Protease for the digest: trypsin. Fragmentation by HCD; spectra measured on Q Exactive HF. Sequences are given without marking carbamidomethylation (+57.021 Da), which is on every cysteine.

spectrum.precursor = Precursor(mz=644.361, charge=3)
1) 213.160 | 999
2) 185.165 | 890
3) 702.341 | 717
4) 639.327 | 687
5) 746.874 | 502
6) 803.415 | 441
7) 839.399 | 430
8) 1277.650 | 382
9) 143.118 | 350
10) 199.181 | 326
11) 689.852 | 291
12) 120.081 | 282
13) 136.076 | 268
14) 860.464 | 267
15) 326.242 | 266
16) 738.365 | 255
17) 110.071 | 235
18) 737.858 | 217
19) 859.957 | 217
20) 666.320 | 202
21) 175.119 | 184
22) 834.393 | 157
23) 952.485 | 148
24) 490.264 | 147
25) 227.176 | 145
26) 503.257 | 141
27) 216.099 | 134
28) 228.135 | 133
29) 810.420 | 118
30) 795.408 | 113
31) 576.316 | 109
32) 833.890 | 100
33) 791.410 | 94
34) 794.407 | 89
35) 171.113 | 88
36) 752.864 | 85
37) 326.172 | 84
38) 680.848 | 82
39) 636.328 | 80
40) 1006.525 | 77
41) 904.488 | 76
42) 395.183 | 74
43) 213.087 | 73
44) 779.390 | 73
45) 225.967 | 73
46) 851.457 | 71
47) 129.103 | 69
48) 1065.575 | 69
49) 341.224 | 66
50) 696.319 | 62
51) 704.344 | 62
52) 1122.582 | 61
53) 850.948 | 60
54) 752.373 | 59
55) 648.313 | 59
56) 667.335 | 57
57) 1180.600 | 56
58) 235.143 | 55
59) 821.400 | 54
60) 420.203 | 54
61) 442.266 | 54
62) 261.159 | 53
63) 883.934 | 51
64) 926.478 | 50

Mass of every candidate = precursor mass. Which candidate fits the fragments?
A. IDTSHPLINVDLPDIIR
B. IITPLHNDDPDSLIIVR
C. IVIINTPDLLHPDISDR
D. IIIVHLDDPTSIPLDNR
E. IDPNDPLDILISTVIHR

Option C: IVIINTPDLLHPDISDR. The number of matched b and y ions is 1 for A, 3 for B, 16 for C, 3 for D and 2 for E.

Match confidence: 0.99
Explained peaks: 110.071 (immonium H) | 175.119 (y1) | 185.165 (a2) | 199.181 (int(II-28)) | 213.087 (int(PD)) | 213.160 (b2) | 216.099 (int(NT)) | 227.176 (int(II)) | 228.135 (int(IN)) | 326.172 (int(PDL)) | 326.242 (b3) | 420.203 (y7^2) | 442.266 (int(IINT)) | 490.264 (y4) | 576.316 (int(PDLLH)) | 639.327 (y11^2) | 680.848 (y12-18^2) | 689.852 (y12^2) | 702.341 (y6) | 738.365 (y13-17^2) | 746.874 (y13^2) | 794.407 (y14-18^2) | 803.415 (y14^2) | 839.399 (y7) | 850.948 (y15-18^2) | 851.457 (y15-18^2 iso1) | 859.957 (y15^2) | 860.464 (y15^2 iso1) | 952.485 (y8) | 1065.575 (y9) | 1180.600 (y10) | 1277.650 (y11)
Probably mixed in: LAEM[+15.9949]LHVPVFLYGEAAR (3+), giving 503.257 (y5) | 666.320 (y6) | 810.420 (b7) | 926.478 (y8)